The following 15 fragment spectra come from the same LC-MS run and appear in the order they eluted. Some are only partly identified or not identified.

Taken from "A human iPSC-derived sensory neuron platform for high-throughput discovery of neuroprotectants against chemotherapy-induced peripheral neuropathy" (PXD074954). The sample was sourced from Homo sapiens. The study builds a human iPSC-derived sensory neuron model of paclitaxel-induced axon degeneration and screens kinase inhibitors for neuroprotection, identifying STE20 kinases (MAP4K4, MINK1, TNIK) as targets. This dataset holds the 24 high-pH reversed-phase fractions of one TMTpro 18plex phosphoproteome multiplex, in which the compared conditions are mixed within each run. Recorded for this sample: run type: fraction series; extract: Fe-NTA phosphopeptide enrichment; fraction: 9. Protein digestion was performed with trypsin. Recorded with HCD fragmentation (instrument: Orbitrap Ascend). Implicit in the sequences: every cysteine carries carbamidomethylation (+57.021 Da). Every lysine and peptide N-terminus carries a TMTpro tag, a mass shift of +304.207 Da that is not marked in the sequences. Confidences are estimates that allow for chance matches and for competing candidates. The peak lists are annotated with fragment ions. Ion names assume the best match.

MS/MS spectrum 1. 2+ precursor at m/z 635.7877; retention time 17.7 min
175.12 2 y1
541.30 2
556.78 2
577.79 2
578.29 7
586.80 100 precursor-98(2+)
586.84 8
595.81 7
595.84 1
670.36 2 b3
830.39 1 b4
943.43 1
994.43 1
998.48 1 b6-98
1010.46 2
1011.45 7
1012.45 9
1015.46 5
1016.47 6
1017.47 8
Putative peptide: NNHCVS[+79.9663]R
How sure: 98%
Elemental formula: C41[13C]7H81N16[15N]2O18PS
Monoisotopic mass: 1269.5610 Da
From protein: Lysosomal cholesterol signaling protein (GPR155, Q7Z3F1)
Taxon: Homo sapiens

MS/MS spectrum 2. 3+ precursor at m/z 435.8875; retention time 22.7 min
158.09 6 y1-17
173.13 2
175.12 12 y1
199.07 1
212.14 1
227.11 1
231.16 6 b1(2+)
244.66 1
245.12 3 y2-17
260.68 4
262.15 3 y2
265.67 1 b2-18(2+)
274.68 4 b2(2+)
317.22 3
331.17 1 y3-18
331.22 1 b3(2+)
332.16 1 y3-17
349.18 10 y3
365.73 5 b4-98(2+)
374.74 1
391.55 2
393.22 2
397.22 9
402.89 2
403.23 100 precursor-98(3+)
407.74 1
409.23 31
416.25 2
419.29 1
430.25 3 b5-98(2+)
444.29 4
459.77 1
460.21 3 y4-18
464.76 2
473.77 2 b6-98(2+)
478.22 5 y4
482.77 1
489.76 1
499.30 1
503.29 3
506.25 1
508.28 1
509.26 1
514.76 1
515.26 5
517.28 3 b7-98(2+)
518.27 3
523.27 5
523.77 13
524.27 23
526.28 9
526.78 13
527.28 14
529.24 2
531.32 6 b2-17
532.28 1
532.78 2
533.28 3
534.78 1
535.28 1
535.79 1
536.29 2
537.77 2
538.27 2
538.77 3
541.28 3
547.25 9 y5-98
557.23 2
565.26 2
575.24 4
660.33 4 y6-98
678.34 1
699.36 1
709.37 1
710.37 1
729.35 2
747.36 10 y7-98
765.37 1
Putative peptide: RSIS[+79.9663]ESSR
How sure: 85%
Runners-up: RS[+79.9663]ISESSR 10%
Same sequence; the site is what is uncertain.
Elemental formula: C43[13C]7H90N15[15N]2O21P
Monoisotopic mass: 1304.6410 Da
From protein: Pinin (PNN, Q9H307)
Taxon: Homo sapiens

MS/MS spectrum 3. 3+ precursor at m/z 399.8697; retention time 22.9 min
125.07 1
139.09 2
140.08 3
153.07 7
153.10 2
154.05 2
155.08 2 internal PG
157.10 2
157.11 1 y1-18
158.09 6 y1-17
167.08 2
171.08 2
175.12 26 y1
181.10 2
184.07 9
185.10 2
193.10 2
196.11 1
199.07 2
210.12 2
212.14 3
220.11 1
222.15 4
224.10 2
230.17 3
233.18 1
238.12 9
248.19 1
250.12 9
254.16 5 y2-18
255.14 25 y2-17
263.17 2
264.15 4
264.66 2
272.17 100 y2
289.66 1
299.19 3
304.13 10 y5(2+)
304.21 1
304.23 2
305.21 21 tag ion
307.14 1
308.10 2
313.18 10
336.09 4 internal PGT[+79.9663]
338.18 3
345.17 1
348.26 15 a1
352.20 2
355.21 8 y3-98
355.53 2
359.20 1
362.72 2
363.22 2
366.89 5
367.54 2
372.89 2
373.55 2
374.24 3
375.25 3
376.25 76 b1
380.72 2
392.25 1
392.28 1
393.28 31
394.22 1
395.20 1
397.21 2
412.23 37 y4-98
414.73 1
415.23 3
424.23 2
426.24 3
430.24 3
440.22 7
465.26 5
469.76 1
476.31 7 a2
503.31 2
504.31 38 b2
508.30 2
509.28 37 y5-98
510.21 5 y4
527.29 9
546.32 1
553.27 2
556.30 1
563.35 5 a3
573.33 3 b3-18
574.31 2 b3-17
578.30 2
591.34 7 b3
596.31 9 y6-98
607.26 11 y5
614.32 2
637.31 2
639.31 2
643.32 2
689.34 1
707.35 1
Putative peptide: AQSPGT[+79.9663]PR
How sure: 99%
Elemental formula: C41[13C]7H82N13[15N]2O18P
Monoisotopic mass: 1196.5875 Da
From protein: KN motif and ankyrin repeat domain-containing protein 1 (KANK1, Q14678)
Taxon: Homo sapiens

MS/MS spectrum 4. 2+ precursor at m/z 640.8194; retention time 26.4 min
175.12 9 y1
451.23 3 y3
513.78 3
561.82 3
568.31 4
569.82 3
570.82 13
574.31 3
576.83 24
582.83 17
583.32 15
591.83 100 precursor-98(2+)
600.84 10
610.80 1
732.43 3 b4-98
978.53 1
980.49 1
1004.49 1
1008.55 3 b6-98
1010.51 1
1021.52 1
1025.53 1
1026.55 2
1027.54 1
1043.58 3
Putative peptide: RTS[+79.9663]TFER
How sure: 35%
Runners-up: RT[+79.9663]STFER 30%; RTST[+79.9663]FER 25%
Same sequence; the site is what is uncertain.
From protein: Band 4.1-like protein 4B (EPB41L4B, Q9H329)
Taxon: Homo sapiens

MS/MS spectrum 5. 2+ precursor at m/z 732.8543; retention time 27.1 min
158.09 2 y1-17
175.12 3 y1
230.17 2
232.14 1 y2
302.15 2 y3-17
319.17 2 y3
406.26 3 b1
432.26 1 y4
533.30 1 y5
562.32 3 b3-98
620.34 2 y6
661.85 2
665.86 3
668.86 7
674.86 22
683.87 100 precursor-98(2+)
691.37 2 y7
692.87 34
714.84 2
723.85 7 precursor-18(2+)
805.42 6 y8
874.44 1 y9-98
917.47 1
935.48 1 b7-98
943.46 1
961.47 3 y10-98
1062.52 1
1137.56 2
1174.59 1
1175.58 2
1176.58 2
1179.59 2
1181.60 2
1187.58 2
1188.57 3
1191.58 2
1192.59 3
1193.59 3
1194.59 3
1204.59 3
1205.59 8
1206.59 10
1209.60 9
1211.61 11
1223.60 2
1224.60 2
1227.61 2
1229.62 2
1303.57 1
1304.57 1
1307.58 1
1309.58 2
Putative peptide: TSS[+79.9663]NASTISGR
How sure: 80%
Runners-up: TS[+79.9663]SNASTISGR 20%
Same sequence; the site is what is uncertain.
From protein: Forkhead box protein O1 (FOXO1, Q12778)
Taxon: Homo sapiens

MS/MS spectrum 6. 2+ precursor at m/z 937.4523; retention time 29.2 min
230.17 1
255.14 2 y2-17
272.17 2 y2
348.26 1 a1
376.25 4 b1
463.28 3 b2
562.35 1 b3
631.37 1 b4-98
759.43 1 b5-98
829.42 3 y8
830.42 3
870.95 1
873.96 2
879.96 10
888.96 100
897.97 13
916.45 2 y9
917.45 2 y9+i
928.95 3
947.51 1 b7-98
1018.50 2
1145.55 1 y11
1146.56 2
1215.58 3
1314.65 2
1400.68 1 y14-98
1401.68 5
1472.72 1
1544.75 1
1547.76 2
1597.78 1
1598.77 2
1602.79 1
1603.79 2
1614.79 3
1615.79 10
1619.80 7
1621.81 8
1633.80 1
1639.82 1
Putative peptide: ASVS[+79.9663]QTSPQSASSPR
How sure: 90%
Elemental formula: C67[13C]7H126N21[15N]2O31P
Monoisotopic mass: 1872.8903 Da
From protein: RB1-inducible coiled-coil protein 1 (RB1CC1, Q8TDY2)
Taxon: Homo sapiens

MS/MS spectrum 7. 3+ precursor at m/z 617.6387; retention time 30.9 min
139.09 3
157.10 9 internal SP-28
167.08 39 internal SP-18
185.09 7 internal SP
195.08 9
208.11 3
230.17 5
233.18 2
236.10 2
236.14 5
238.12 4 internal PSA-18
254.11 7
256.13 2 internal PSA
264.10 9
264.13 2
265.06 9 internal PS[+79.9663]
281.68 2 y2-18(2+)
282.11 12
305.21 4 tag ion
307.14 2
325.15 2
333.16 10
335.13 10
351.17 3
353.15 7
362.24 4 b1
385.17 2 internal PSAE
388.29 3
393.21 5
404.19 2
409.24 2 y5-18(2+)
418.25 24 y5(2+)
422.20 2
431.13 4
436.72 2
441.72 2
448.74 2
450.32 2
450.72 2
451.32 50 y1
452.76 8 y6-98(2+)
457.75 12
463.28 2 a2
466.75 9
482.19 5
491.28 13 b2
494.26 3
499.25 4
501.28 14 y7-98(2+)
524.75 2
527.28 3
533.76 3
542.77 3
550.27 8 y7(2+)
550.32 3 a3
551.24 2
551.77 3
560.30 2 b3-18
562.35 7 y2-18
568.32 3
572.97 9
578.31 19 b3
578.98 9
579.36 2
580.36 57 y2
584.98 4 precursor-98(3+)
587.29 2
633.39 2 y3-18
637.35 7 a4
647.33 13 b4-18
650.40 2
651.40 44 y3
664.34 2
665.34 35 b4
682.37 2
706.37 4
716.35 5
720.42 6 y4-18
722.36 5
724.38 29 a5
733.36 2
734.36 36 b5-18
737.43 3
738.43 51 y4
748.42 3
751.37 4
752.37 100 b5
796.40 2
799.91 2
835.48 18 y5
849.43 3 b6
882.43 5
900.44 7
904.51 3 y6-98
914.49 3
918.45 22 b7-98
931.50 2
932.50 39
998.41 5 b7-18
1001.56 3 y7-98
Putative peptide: GESSSPS[+79.9663]PSAEK
How sure: 99%
Elemental formula: C62[13C]14H126N15[15N]4O31P
Monoisotopic mass: 1849.8956 Da
From protein: Protein ITPRID2 (ITPRID2, P28290)
Taxon: Homo sapiens

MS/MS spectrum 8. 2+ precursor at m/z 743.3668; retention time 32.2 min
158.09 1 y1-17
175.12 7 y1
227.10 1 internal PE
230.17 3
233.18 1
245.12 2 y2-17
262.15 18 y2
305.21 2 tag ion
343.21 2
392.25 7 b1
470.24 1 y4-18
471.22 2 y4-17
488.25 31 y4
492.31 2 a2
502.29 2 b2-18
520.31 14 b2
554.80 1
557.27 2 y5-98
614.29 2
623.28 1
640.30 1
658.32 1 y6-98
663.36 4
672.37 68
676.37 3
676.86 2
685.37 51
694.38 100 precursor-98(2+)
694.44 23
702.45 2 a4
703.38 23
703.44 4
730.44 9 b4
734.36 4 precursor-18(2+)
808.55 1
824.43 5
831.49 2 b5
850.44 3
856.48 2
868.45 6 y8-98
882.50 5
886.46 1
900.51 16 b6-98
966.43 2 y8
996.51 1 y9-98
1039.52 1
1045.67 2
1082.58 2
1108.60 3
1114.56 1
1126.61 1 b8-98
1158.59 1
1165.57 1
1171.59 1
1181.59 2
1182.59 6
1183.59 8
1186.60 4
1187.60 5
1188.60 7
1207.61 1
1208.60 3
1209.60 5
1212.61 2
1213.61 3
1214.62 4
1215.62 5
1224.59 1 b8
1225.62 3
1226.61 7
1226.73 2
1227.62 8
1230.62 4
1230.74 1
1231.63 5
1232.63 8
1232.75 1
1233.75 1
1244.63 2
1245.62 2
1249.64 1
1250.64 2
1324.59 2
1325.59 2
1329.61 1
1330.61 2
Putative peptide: SQPLTS[+79.9663]PESR
How sure: 99%
Elemental formula: C53[13C]7H102N15[15N]2O24P
Monoisotopic mass: 1484.7197 Da
From protein: Utrophin (UTRN, P46939)
Taxon: Homo sapiens

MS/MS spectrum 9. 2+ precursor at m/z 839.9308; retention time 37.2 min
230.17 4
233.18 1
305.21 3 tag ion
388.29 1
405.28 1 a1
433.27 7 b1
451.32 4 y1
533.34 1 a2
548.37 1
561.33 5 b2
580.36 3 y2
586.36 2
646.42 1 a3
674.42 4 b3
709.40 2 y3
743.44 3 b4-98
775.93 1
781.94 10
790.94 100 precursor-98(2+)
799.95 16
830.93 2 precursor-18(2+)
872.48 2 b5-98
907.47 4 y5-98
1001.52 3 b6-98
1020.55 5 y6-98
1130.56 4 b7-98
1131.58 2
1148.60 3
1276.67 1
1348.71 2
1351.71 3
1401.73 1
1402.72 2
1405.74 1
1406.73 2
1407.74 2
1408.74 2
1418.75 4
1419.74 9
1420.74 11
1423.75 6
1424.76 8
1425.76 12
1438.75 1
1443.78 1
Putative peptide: QQLS[+79.9663]EEEK
How sure: 99%
Elemental formula: C56[13C]14H118N13[15N]4O27P
Monoisotopic mass: 1677.8472 Da
From protein: RNA polymerase-associated protein LEO1 (LEO1, Q8WVC0)
Taxon: Homo sapiens

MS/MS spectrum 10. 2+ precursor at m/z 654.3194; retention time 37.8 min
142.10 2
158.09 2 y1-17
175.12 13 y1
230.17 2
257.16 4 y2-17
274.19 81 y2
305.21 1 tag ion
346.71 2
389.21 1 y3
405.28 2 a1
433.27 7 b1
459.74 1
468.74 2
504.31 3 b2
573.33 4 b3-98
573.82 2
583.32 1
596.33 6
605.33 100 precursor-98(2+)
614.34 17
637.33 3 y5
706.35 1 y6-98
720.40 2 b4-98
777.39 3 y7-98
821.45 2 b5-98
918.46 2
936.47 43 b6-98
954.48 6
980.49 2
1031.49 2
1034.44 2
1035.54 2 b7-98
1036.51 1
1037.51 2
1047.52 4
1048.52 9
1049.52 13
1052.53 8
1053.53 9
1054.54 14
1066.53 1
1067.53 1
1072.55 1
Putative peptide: QAS[+79.9663]FTDVR
How sure: 99%
Elemental formula: C47[13C]7H88N13[15N]2O20P
Monoisotopic mass: 1306.6243 Da
From protein: Intermembrane lipid transfer protein VPS13A (VPS13A, Q96RL7)
Taxon: Homo sapiens

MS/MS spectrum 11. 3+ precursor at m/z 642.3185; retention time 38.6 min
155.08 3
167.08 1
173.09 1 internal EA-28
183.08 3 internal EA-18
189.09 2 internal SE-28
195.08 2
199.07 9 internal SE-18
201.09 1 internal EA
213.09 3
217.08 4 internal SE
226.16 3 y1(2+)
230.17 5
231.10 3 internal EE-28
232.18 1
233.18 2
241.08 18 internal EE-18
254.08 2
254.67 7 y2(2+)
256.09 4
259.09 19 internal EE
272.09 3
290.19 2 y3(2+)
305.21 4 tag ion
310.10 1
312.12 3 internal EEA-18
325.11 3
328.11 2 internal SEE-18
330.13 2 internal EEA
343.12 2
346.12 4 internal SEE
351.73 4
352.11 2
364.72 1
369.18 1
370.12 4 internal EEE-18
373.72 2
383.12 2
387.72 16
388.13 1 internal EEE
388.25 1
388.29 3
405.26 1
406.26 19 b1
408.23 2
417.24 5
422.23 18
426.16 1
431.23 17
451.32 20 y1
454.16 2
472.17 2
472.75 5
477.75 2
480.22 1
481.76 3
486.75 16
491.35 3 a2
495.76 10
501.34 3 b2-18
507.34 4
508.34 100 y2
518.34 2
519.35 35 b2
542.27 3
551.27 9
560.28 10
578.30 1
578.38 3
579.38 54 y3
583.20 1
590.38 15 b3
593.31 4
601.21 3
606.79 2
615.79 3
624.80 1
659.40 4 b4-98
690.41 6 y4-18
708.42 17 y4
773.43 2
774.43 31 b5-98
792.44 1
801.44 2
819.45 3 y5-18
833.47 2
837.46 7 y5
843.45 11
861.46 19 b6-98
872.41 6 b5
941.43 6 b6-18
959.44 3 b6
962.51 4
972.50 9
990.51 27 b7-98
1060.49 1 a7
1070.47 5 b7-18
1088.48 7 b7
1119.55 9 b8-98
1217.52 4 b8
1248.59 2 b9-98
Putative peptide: TIAS[+79.9663]DSEEEAGK
How sure: 99%
Elemental formula: C65[13C]14H132N15[15N]4O33P
Monoisotopic mass: 1923.9324 Da
From protein: Protein IWS1 homolog (IWS1, Q96ST2)
Taxon: Homo sapiens

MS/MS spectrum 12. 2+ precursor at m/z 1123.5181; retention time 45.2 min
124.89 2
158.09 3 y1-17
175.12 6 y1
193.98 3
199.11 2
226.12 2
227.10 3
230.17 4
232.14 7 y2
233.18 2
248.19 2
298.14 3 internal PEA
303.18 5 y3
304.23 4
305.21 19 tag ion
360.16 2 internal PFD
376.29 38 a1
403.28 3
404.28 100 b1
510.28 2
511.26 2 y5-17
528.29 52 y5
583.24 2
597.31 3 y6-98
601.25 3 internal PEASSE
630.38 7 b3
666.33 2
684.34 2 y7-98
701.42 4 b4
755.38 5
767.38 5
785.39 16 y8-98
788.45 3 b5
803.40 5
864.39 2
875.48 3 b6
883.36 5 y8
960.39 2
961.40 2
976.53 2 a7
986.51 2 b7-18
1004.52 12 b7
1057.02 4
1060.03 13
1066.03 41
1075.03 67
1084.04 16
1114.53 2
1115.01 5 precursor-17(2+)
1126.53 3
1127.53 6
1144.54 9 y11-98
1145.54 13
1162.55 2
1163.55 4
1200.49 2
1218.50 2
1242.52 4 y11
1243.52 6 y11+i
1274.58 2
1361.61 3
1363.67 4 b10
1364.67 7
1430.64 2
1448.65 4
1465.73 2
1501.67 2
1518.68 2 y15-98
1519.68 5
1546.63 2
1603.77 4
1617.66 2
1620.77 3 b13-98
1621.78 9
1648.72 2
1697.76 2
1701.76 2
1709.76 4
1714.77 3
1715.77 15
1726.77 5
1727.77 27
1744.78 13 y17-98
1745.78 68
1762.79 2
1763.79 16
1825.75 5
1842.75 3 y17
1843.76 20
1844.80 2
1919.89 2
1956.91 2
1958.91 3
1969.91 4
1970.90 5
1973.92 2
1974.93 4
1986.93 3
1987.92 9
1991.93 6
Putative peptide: VPEASSEPFDTSS[+79.9663]PQAGR
How sure: 95%
Elemental formula: C86[13C]7H146N23[15N]2O37P
Monoisotopic mass: 2245.0225 Da
From protein: Zinc fingers and homeoboxes protein 3 (ZHX3, Q9H4I2)
Taxon: Homo sapiens

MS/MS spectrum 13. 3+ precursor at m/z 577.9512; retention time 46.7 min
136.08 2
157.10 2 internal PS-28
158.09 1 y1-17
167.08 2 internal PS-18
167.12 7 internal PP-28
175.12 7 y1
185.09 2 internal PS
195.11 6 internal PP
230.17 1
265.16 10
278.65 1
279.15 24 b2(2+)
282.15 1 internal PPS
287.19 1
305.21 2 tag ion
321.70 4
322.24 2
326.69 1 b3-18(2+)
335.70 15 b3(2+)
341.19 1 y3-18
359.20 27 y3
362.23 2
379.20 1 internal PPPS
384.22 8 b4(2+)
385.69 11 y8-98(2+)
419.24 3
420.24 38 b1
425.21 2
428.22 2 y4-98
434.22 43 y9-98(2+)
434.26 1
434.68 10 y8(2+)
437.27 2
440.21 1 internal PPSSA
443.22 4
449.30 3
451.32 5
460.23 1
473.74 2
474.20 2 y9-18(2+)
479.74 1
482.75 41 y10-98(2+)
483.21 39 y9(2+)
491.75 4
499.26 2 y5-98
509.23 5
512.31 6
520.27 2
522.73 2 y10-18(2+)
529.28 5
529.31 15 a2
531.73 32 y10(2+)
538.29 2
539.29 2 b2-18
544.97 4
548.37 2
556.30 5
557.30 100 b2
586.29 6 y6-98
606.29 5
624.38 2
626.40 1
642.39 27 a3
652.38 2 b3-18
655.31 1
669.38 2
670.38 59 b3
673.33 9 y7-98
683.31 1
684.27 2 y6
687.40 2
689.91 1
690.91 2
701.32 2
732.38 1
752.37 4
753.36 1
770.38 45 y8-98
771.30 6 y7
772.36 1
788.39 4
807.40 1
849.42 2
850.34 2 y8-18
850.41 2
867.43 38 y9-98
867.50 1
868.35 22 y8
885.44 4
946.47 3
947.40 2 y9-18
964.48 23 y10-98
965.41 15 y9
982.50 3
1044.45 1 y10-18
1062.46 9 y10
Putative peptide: DHLPPPSSAS[+79.9663]PSR
How sure: 95%
Elemental formula: C65[13C]7H116N19[15N]2O26P
Monoisotopic mass: 1730.8314 Da
From protein: UV-stimulated scaffold protein A (UVSSA, Q2YD98)
Taxon: Homo sapiens

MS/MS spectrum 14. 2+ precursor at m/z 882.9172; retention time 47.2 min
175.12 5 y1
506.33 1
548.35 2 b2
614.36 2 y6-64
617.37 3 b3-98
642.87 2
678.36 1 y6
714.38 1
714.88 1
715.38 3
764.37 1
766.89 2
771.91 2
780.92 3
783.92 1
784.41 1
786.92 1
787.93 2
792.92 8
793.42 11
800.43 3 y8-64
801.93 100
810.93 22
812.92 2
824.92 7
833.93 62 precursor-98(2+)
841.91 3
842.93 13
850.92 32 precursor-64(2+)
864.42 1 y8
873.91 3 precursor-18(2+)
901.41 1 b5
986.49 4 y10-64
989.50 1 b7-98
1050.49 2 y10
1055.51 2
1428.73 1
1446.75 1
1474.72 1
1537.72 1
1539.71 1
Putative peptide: SRS[+79.9663]GEGEVSGLM[+15.9949]R
How sure: 85%
Runners-up: S[+79.9663]RSGEGEVSGLM[+15.9949]R 5%
Same sequence; the site is what is uncertain.
Elemental formula: C61[13C]7H119N20[15N]2O28PS
Monoisotopic mass: 1763.8198 Da
From protein: Transcription intermediary factor 1-beta (TRIM28, Q13263)
Taxon: Homo sapiens

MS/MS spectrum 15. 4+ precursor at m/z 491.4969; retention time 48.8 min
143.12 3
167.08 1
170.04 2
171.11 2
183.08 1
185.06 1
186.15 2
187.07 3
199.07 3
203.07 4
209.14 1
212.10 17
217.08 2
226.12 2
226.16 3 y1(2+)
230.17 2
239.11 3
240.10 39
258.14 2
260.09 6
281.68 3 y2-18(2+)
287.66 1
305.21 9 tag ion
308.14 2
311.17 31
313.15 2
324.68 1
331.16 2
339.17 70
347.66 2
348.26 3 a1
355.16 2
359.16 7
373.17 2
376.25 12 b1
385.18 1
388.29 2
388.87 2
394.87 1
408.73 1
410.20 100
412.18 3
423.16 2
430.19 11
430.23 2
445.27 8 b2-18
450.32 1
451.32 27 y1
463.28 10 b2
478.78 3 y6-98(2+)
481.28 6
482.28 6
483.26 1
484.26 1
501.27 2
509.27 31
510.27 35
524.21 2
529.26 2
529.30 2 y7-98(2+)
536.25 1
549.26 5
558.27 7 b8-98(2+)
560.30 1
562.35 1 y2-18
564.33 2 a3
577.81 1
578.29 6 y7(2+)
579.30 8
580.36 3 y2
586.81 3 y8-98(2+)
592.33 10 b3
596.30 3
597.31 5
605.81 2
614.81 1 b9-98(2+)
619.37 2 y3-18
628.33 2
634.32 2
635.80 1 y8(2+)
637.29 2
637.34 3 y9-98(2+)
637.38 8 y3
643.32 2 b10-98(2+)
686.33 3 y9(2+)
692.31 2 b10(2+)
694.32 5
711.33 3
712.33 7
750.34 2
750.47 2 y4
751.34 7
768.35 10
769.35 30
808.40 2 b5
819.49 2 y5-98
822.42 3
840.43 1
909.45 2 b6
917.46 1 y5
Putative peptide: ASETDTHS[+79.9663]IGEK
How sure: 99%
Elemental formula: C67[13C]14H134N17[15N]4O32P
Monoisotopic mass: 1961.9592 Da
From protein: BCL2/adenovirus E1B 19 kDa protein-interacting protein 3 (BNIP3, Q12983)
Taxon: Homo sapiens